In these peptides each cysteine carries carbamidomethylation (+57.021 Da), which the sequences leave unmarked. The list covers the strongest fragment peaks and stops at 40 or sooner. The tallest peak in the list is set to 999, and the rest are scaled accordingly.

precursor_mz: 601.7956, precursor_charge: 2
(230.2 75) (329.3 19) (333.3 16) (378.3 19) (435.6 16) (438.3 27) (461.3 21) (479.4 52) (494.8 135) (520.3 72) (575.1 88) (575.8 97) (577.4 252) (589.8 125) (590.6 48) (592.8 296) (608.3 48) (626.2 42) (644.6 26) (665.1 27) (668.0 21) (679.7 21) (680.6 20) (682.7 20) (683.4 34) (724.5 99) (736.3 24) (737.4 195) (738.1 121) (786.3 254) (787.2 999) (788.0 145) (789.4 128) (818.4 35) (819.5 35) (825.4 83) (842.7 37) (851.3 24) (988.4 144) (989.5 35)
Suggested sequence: DVYTFGPTFR (prob. 0.99)
Modified residues: none
Elemental formula: C57H79N13O16
Monoisotopic mass: 1201.5768 Da
Backbone bonds with an ion: 5 of 9
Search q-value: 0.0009
From protein: Asparagine--tRNA ligase (asnS, B1XKH1)
Stretches of unproven order: D1-V2, P7-R10
Peak identities: 592.8 precursor-H2O²⁺, 577.4 y5, 988.4 y8, 494.8 y8²⁺, 724.5 y6, 825.4 y7, 520.3 y4, 479.4 b4, 608.3 b5-H2O, 626.2 b5, 989.5 y8 13C, 683.4 b6, 461.3 b4-H2O

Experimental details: Species in the dataset: Synechococcus sp. and Picosynechococcus sp. PCC 7002. Proteolysis: trypsin. Acquisition was done on Q Exactive HF-X. Low-resolution MS/MS; allow 0.5 m/z on fragment masses.